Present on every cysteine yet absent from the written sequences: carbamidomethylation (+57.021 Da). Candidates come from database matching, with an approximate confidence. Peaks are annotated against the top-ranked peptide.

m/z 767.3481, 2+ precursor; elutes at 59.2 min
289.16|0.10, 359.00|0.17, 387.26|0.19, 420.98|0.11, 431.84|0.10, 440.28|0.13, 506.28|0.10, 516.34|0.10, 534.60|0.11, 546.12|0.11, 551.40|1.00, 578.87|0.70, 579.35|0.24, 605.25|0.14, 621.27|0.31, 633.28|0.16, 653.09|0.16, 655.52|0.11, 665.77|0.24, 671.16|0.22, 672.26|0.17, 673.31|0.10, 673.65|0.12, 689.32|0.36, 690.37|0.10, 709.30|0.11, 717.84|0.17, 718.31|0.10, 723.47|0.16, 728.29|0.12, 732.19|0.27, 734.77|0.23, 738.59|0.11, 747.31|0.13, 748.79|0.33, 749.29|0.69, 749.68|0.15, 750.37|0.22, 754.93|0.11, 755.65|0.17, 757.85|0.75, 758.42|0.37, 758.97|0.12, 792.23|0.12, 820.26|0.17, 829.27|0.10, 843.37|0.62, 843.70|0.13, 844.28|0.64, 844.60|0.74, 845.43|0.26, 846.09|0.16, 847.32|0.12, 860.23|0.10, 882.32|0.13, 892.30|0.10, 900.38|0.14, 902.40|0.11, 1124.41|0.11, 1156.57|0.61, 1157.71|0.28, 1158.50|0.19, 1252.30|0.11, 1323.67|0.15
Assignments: 440.28 [b(3)], 621.27 [y(10)++], 757.85 [p-H2O++]
Assignment: YEM[Oxidation]FSQTLQQSR, possible, 50%
Precursor neutral mass: 1532.682 Da

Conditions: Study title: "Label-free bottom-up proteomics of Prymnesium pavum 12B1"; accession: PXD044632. Sampled organism(s): Prymnesium parvum. Sample details: strain: 12B1; material: lyophilized cell pellet; extract: tryptic peptides (urea/SDS lysate). The digesting enzyme was trypsin. MS instrument: Orbitrap Fusion | fragmentation: CID. Fragment m/z values are accurate only to about 0.5.